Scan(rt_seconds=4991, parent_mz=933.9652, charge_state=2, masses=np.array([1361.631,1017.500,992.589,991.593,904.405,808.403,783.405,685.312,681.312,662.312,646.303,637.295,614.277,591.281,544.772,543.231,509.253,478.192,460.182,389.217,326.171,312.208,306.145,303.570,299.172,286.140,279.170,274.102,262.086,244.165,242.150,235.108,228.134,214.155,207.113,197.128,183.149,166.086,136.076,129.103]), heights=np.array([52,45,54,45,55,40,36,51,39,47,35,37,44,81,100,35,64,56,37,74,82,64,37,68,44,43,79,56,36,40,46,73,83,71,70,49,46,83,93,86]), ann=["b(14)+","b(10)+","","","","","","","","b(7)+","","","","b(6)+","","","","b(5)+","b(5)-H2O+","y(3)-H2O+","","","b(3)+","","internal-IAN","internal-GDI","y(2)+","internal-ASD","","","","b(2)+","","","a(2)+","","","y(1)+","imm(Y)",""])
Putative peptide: AYAGDIANQLASDAVQIF
Confidence in the match: 99%
Modified residues: none
Molecular formula: C83H127N21O28
Monoisotopic mass: 1865.9159 Da
Error: -0.1 ppm
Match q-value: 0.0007
Organism: Bos taurus
Neutral mass: 1865.916 Da
Peptide ends: one end was not made by the enzyme
Order not fixed by the main ion series: A1-Y2, G4-D5, N8-L10, A11-A14, V15-Q16

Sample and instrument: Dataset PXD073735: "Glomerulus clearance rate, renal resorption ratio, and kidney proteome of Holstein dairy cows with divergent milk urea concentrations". Material from Bos taurus was analysed. Experimental condition: strain: German Holstein; material: kidney cortex and medulla; medium: total mixed ration, 15% crude protein. Proteins were proteolysed with trypsin. The spectra were recorded on Q Exactive HF.